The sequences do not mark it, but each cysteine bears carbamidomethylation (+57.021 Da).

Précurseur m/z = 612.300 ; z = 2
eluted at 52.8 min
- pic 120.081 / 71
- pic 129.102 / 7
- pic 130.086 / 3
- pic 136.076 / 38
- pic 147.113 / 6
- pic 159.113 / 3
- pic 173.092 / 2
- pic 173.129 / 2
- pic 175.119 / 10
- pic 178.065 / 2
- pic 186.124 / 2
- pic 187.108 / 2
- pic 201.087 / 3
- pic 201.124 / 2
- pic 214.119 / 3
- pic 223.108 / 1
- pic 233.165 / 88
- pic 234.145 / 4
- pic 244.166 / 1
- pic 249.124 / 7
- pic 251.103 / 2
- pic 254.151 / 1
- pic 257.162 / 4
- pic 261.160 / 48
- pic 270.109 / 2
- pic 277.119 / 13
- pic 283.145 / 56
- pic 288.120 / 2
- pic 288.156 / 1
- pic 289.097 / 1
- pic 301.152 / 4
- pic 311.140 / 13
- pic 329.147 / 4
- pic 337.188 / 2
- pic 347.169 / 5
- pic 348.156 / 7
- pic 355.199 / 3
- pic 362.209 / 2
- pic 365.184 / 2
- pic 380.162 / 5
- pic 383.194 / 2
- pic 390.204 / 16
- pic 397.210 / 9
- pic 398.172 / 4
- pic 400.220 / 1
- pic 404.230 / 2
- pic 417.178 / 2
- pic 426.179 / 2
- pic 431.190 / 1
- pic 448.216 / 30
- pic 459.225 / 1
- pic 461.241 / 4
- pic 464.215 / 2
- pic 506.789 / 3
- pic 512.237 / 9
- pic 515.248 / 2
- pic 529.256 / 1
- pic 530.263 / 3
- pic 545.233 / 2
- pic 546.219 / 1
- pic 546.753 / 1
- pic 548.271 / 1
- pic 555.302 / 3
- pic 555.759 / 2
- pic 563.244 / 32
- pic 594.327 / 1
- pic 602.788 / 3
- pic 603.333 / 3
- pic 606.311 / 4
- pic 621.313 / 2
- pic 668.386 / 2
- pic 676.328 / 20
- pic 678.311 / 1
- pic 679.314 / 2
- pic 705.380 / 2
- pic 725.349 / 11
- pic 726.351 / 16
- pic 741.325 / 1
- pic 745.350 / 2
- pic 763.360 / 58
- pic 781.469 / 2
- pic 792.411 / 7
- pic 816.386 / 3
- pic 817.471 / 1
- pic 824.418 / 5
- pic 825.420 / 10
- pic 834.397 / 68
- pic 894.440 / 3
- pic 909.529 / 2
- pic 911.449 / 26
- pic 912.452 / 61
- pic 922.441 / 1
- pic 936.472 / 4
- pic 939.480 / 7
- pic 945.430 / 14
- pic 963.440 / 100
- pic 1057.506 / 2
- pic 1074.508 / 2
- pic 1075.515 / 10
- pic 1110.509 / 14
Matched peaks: y1 175.119, y3 347.169, y4 448.216, y5 563.244, y6 676.328, y7 763.360, y8 834.397, y9 963.440, y10 1110.509, y10++ 555.759, b2 261.160, b3 390.204, b4 461.241, b5 548.271, y4-NH3 431.190, y5-H2O 545.233, y5-NH3 546.219, y7-H2O 745.350, y8-H2O 816.386, y9-H2O 945.430, y10-H2O++ 546.753, b5-H2O 530.263, a2 233.165, a3 362.209, int. EA-CO 173.092, int. SI-CO 173.129, int. EA 201.087, int. SI 201.124, int. FE-CO 249.124, int. EAS-H2O 270.109, int. FE 277.119, int. EAS 288.120, int. FEA 348.156, immonium F 120.081
Proposed sequence: LFEASIDTGDR
Reliability: almost certain, 99%
Not ruled out: none in contention
Molecular formula: C52H82N14O20 | Calculated mass: 1222.5830 Da | Share of listed intensity explained: 61% | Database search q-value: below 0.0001 | Observed mass: 1222.585 Da | Order not fixed by the main ion series: G9-D10
Likely interfering peptide: FYSVNVDYSK, 2+, precursor 611.29. Ions: y1 147.113, y2 234.145, b2 311.140, y3 397.210, b3 398.172, y4 512.237, y6 725.349, y7 824.418, y8 911.449, y9 1074.508

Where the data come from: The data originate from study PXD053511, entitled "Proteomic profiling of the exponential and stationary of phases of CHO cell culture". The sample material stems from Cricetulus griseus. The sample: strain: CHO-K1GS (non-antibody producing); material: cell pellet; medium: CD FortiCHO with 4 mM L-glutamine; treatment: cycloheximide before harvest; dose: 100 µg/ml for 5 min; time: 96 h (exponential phase). The protease used was trypsin. Acquisition: HCD on Orbitrap Eclipse.